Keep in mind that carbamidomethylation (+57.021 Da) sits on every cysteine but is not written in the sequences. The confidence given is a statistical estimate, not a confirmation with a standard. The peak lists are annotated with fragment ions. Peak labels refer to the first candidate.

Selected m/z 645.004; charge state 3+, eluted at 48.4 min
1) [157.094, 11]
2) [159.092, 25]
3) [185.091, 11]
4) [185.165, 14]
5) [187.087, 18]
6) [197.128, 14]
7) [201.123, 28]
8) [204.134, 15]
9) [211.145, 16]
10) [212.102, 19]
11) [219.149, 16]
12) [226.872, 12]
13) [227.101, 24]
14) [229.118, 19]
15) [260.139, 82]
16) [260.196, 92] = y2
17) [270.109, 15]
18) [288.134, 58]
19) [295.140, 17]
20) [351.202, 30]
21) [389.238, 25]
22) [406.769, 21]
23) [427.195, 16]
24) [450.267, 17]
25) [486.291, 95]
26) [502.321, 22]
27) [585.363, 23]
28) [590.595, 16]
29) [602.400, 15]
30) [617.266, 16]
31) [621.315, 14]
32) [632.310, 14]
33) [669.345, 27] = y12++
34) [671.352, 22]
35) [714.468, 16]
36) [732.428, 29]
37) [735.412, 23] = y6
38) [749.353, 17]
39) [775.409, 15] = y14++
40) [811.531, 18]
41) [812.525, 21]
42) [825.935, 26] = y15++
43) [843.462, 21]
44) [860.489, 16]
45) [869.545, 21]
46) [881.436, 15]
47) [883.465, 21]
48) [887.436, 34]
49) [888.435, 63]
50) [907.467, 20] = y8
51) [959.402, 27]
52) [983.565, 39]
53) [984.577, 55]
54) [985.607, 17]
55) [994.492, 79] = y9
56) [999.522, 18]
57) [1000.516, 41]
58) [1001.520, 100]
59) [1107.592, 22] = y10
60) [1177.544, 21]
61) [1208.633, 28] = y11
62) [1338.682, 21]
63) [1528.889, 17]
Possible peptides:
  APNTLVETLSGDFRGDLK	confident, 99%
PTMs: none; Molecular formula: C84H137N23O29; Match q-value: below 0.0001; Protein match: Lipoyl synthase, mitochondrial (LIP5, P32875); Protein positions: 248-265; Protein's organism: Saccharomyces cerevisiae; Precursor neutral mass: 1931.990 Da; Order taken from the database: A1-N3, L5-V6, G11-D12, F13-D16, L17-K18

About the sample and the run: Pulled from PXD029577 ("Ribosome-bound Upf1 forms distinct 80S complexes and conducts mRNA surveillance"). The origin of the sample is Saccharomyces cerevisiae. Sample conditions: method: Orbitrap Fusion Lumos, C-terminal FLAG tag dataset. The digestion used trypsin.